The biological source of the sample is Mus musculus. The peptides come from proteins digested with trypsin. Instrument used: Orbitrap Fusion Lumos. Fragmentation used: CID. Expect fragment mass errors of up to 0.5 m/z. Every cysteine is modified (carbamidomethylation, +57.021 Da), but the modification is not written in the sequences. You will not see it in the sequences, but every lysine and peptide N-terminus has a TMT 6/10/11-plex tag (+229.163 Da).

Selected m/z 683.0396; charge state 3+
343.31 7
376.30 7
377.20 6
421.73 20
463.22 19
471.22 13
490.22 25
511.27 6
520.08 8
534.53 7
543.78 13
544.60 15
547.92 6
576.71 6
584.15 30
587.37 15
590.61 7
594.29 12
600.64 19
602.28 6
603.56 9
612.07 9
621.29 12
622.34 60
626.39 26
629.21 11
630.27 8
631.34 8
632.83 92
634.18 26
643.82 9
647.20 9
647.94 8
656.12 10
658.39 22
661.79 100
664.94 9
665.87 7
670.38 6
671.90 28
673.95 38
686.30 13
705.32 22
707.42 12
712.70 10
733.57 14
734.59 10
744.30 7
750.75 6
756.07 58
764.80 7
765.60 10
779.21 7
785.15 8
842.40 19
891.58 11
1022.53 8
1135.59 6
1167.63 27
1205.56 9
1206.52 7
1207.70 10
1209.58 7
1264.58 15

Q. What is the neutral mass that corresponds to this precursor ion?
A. 2046.097 Da, the result of (m/z minus 1.00728) times 3.

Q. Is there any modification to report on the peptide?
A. Yes. Modification(s): oxidation on M1.

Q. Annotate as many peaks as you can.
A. 634.18 = y5 | 705.32 = y6 +A | 842.40 = y7 +H | 421.73 = y7^2+ | 471.22 = y8^2+ +V | 1167.63 = y10 +PE | 584.15 = y10^2+ | 1264.58 = y11 +P | 632.83 = y11^2+ | 520.08 = y14^3+ +PVP | 377.20 = b1 +M(ox) | 490.22 = b2 +L | 587.37 = b3 +P | 686.30 = b4 +V | 1205.56 = b9 | 603.56 = b9^2+ | 671.90 = b10^2+ +H | 707.42 = b11^2+ +A | 750.75 = b12^2+ +S | 594.29 = b9-18^2+ | 658.39 = a4 | 1206.52 = b9 isotope

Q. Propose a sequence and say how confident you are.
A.
#1 M(ox)LPVPPPEVHASMQLR	0.99

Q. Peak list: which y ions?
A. y5, y6, y7, y8, y10, y11 and y14.

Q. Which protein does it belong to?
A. Glutathione S-transferase theta-2 (Gstt2, Q61133), residues 224 to 239.

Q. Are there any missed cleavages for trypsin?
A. Missed cleavages: none.